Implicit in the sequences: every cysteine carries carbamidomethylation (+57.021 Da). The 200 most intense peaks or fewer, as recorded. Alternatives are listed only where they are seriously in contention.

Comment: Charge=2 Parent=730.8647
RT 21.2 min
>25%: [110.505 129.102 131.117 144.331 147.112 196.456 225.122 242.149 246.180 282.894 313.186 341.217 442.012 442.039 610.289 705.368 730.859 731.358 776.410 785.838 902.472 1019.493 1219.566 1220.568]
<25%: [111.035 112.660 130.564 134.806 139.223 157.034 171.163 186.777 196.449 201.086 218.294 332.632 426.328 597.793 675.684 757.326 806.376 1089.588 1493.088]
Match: LQAENEASKDEVK 99%
Modified residues: none
Formula: C60H101N17O25
Calculated mass: 1459.7155 Da
Explained intensity: 47%
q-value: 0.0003
Taxon: Sparus aurata
Order not shown by the fragments: L1-Q2, N5-E6, S8-E11
Fragment assignments: 147.11 y1, 246.18 y2, 705.37 y6, 776.41 y7, 1019.49 y9, 1219.57 y11, 610.29 y11++, 242.15 b2, 313.19 b3, 129.10 y1-H2O, 225.12 b2-NH3, 730.86 p++, 731.36 p++ 13C, 1220.57 y11 13C

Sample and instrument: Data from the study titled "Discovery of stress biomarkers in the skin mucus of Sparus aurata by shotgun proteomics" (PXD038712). Origin (species): Sparus aurata. The sample: material: skin mucus; treatment: hypoxia. The proteins had been digested by trypsin. Instrument for these spectra: Q Exactive.